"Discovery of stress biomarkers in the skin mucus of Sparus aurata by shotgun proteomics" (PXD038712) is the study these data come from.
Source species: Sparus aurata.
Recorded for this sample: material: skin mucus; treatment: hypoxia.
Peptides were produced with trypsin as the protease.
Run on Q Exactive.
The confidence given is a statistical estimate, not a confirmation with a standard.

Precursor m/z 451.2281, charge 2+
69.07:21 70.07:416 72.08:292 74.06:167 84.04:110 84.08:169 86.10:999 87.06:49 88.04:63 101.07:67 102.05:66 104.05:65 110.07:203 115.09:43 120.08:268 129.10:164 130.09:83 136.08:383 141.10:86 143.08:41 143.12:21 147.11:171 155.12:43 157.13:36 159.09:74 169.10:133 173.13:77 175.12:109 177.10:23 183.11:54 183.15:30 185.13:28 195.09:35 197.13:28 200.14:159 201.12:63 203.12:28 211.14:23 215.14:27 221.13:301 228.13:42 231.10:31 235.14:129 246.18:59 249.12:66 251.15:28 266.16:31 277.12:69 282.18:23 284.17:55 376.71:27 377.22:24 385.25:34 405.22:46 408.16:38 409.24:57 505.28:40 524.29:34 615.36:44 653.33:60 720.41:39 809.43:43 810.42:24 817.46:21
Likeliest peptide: TFEFMVK
Posterior probability: 99%
Modifications: none
Formula: C43H64N8O11S
Explained intensity: 34%
Order not shown by the fragments: T1-F2
Peak assignments:
imm(V): 72.08
a(1)+: 74.06
imm(E-H2O): 84.04
imm(K-NH3): 84.08
imm(E): 102.05
imm(M): 104.05
imm(F): 120.08
y(1)-H2O+: 129.10
y(1)-NH3+: 130.09
y(1)+: 147.11
a(2)+: 221.13
y(2)+: 246.18
b(2)+: 249.12
y(3)+: 377.22
int EFM: 408.16
y(4)+: 524.29
y(5)+: 653.33